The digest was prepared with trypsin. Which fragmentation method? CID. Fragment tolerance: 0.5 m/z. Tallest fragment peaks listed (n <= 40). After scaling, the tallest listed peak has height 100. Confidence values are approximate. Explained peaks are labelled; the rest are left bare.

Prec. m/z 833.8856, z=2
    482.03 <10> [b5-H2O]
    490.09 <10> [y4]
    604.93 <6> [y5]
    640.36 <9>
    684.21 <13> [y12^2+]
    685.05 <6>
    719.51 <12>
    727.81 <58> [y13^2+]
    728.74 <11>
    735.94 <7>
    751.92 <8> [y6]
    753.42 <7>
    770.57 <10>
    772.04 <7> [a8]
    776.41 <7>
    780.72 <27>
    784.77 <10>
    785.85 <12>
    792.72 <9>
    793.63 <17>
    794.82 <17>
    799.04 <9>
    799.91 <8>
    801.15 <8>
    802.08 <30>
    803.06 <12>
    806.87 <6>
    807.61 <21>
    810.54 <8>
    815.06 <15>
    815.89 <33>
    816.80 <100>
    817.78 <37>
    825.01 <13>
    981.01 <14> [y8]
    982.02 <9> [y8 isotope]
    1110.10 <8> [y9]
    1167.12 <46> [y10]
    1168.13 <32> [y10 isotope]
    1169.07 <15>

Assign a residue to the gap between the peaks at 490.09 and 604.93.
Peak-to-peak difference 114.84; matches aspartate (D), residue mass 115.03.

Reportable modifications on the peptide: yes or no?
Yes - oxidation on M10.

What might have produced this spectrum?
IVSSIGENDM[Oxidation]DSQQK (prob. 99%)

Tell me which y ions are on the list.
y4, y5, y6, y8, y9, y10, y12 and y13.

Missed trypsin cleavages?
No, none.